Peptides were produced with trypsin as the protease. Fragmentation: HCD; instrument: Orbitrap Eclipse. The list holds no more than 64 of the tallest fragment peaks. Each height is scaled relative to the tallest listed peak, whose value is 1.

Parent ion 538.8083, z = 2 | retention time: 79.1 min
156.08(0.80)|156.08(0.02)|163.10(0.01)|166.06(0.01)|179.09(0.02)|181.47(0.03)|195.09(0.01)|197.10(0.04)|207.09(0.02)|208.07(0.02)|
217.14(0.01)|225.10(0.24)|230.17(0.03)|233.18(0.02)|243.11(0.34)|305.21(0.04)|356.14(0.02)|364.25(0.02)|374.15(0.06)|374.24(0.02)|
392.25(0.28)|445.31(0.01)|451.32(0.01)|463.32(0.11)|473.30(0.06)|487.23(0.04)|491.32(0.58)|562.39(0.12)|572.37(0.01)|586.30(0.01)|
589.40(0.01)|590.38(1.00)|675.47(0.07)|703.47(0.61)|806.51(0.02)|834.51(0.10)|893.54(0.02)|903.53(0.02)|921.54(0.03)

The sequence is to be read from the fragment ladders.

From precursor m/z 538.8083 and charge 2+, the neutral mass comes to 1075.602 Da.

Here is the y series, read from the C-terminus and starting from water plus a proton (19.018):
y1 156.08: +137.06 = H
y2 243.11: +87.03 = S
y3 374.15: +131.04 = M
y4 487.23: +113.08 = L/I
y5 586.30: +99.07 = V
Last y ion to whole peptide (MH+): 490.31 = maybe S + V, after taking off the terminal +304.21; order not shown

The b series is read from the N-terminus and starts from a proton (1.007):
b1 392.25: +391.24 = S with the terminal +304.21
b2 491.32: +99.07 = V
b3 590.38: +99.06 = V
b4 703.47: +113.09 = L/I
b5 834.51: +131.04 = M
b6 921.54: +87.03 = S
Difference between MH+ less water and the last b ion: 137.06 = H

The sequence assigned to this spectrum is (tmtpro)-SVVLMSH, and its computed mass is 1075.602 Da. The masses do not tell L from I, so that choice is not read from the ladders.

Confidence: 0.99
Peaks accounted for: y1+ = 156.08 | y2-H2O+ = 225.10 | y2+ = 243.11 | intact tag = 305.21 | y3-H2O+ = 356.14 | a1+ = 364.25 | y3+ = 374.15 | b1+ = 392.25 | a2+ = 463.32 | b2-H2O+ = 473.30 | y4+ = 487.23 | b2+ = 491.32 | a3+ = 562.39 | b3-H2O+ = 572.37 | y5+ = 586.30 | b3+ = 590.38 | a4+ = 675.47 | b4+ = 703.47 | a5+ = 806.51 | b5+ = 834.51 | a6+ = 893.54 | b6-H2O+ = 903.53 | b6+ = 921.54